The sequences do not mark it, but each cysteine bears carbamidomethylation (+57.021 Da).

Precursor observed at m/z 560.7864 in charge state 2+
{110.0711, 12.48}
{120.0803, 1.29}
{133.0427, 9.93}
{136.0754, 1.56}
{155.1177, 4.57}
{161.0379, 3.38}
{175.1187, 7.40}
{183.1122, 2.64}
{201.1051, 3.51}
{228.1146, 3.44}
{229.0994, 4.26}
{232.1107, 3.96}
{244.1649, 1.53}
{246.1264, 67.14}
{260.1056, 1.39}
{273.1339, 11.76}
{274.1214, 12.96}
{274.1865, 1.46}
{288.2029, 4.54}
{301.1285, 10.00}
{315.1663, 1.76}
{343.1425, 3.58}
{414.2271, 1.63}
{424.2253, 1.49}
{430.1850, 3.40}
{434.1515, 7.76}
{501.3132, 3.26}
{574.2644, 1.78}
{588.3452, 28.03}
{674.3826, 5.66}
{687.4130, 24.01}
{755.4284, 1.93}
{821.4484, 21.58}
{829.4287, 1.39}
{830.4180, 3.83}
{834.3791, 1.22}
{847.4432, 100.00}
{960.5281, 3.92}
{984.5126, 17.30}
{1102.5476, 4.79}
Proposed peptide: CICVSNIVR 0.99
Theoretical neutral mass: 1119.5529 Da
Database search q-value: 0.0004
Interpreted peaks: {"y1": 175.12, "y2": 274.19, "y4": 501.31, "y5": 588.35, "y6": 687.41, "y7": 847.44, "y7++": 424.23, "y8": 960.53, "b2": 274.12, "b3": 434.15, "y7-H2O": 829.43, "y7-NH3": 830.42, "a1": 133.04, "a2": 246.13, "internal CV-CO": 232.11, "internal CV": 260.11, "internal SNI": 315.17}

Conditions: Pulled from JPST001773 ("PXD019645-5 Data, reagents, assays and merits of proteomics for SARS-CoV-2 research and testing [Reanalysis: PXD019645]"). Protease used: trypsin. Acquisition instrument: Orbitrap Fusion Lumos.